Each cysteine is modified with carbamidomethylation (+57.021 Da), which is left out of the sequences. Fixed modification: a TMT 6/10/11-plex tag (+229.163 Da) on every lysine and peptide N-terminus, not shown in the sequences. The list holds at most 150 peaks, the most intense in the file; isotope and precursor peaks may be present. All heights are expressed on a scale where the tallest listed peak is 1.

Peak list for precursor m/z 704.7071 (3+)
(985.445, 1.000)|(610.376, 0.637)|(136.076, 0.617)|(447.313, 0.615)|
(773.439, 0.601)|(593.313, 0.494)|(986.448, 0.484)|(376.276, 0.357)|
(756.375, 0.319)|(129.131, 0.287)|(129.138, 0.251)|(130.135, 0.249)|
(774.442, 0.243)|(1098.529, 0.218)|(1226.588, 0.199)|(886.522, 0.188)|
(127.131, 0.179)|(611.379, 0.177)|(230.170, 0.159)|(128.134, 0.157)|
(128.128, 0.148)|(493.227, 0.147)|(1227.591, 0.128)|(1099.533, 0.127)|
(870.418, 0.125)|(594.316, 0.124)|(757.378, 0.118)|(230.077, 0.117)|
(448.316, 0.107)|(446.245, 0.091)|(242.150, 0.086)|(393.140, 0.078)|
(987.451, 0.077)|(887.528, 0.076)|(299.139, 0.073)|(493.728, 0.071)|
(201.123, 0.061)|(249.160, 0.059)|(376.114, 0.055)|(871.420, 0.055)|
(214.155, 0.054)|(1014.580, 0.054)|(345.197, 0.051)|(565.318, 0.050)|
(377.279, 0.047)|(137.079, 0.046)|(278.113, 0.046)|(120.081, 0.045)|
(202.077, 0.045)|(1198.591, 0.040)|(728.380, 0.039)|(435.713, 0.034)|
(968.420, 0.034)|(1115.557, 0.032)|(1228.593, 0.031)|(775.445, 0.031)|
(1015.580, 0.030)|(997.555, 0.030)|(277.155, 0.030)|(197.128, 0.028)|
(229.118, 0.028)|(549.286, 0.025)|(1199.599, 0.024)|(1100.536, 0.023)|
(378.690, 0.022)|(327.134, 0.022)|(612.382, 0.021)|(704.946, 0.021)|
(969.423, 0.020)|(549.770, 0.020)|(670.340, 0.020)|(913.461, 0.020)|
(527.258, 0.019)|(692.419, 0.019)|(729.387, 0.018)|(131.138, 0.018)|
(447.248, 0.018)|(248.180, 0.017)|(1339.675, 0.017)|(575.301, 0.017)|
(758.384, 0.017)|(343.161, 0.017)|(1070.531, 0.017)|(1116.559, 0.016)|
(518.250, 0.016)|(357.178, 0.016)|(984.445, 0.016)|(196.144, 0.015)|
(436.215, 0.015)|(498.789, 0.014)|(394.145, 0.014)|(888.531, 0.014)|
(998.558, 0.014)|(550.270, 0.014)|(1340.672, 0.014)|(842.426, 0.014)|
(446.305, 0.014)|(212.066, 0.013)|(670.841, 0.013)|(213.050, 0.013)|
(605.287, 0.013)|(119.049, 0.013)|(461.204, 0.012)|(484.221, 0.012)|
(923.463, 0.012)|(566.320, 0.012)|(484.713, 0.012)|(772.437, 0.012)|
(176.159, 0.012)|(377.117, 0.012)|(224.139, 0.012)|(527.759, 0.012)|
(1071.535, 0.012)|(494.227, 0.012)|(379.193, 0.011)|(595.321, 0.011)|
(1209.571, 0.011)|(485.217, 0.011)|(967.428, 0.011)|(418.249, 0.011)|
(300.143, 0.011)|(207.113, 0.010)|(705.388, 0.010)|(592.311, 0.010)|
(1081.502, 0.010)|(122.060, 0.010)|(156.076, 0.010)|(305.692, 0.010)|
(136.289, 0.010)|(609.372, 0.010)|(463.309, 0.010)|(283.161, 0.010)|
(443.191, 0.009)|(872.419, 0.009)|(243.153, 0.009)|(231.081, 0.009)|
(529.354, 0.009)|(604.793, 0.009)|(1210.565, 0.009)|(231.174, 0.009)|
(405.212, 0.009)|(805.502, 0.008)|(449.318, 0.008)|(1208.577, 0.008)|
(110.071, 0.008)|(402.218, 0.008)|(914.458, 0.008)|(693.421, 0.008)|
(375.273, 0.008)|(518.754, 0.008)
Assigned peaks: y1 376.276; y2 447.313; y3 610.376; y3++ 305.692; y4 773.439; y5 886.522; y6 1014.580; b1 345.197; b2 446.245; b3 593.313; b4 756.375; b5 870.418; b6 985.445; b7 1098.529; b8 1226.588; b9 1339.675; y6-NH3 997.555; b3-H2O 575.301; b6-H2O 967.428; b6-NH3 968.420; b7-NH3 1081.502; b8-H2O 1208.577; b8-NH3 1209.571; a2 418.249; a3 565.318; a4 728.380; a5 842.426; a7 1070.531; a8 1198.591; int. DL-CO 201.123; int. LQ-CO 214.155; int. DL 229.118; int. ND 230.077; int. LQ 242.150; int. IY-CO 249.160; int. IY 277.155; int. YN 278.113; int. YY-CO 299.139; int. YY 327.134; int. NDL 343.161; int. DLQ 357.178; int. YND 393.140; int. QIY 405.212; immonium F 120.081; immonium Y 136.076; cleaved tag 230.170; reporter ion 127.131; reporter ion 128.128; reporter ion 128.134; reporter ion 129.131; reporter ion 129.138; reporter ion 130.135; reporter ion 131.138; immonium Y isotope 137.079; int. ND isotope 231.081; cleaved tag isotope 231.174; int. LQ isotope 243.153; int. YY-CO isotope 300.143; y1 isotope 377.279; int. YND isotope 394.145; b2 isotope 447.248; y2 isotope 448.316; y2 2nd isotope 449.318; a3 isotope 566.320; b3 isotope 594.316; b3 2nd isotope 595.321; y3 isotope 611.379; y3 2nd isotope 612.382; a4 isotope 729.387; b4 isotope 757.378; b4 2nd isotope 758.384; y4 isotope 774.442; y4 2nd isotope 775.445; b5 isotope 871.420; b5 2nd isotope 872.419; y5 isotope 887.528; y5 2nd isotope 888.531; b6-NH3 isotope 969.423; b6 isotope 986.448; b6 2nd isotope 987.451; y6-NH3 isotope 998.558; y6 isotope 1015.580; a7 isotope 1071.535; b7 isotope 1099.533; b7 2nd isotope 1100.536; a8 isotope 1199.599; b8-NH3 isotope 1210.565; b8 isotope 1227.591; b8 2nd isotope 1228.593; b9 isotope 1340.672
Sequences that fit:
1. DTFYNDLQIYYAK	firm
Modified residues: only the fixed ones
Formula: C94[13C]8H148N18[15N]2O28
Precursor error: +0.6 ppm
Bonds covered: 12 of 12
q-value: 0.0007
Residues the ladder does not order: none

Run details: Sample source (organism): Chryseobacterium sp. P567. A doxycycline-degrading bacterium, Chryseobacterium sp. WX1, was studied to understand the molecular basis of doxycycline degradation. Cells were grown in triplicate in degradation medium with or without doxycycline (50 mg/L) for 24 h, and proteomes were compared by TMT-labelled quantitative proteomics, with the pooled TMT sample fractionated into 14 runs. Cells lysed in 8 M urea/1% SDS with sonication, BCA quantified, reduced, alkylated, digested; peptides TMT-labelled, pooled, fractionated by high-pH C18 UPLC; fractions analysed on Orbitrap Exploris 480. Sample conditions: strain: WX1; material: cells; time: 24 h; medium: doxycycline degradation medium. Peptides were produced with trypsin as the protease. Setup: Orbitrap Exploris 480, HCD.